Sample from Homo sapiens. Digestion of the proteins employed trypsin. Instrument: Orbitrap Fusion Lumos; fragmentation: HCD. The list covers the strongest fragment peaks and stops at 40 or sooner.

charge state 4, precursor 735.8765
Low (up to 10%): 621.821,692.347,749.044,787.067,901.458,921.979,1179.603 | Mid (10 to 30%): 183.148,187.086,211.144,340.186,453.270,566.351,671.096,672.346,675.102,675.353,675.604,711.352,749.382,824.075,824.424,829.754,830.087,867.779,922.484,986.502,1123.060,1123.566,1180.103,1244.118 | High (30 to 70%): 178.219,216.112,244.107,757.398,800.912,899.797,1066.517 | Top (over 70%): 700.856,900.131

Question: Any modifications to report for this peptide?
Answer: Yes. Reportable: carbamidomethylation on C8 and a diglycine remnant of ubiquitin on K10.

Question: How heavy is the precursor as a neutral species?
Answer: A neutral mass of 2939.477 Da follows from (m/z − 1.00728) × 4.

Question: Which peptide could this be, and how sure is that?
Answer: GWPLELLC(+57.02)EK(+114.04)SIGTANRPMGAGEALR
Match probability: 99%

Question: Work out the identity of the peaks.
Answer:
internal PL-CO	183.148
internal PL	211.144
a2	216.112
b2	244.107
internal PLE	340.186
internal PLEL	453.270
internal PLELL	566.351
y12++	621.821
y13++	672.346
y24++++	675.102
y24++++ iso1	675.353
y24++++ iso2	675.604
y14-NH3++	692.347
y14++	700.856
y19+++	711.352
y20+++	749.044
y20+++ iso1	749.382
y15++	757.398
y16++	800.912
y22+++	829.754
y22+++ iso1	830.087
y24+++	899.797
y24+++ iso1	900.131
y9	901.458
y17++	921.979
y17++ iso1	922.484
y18++	986.502
y19++	1066.517
y20++	1123.060
y20++ iso1	1123.566
y21++	1179.603
y21++ iso1	1180.103
y22++	1244.118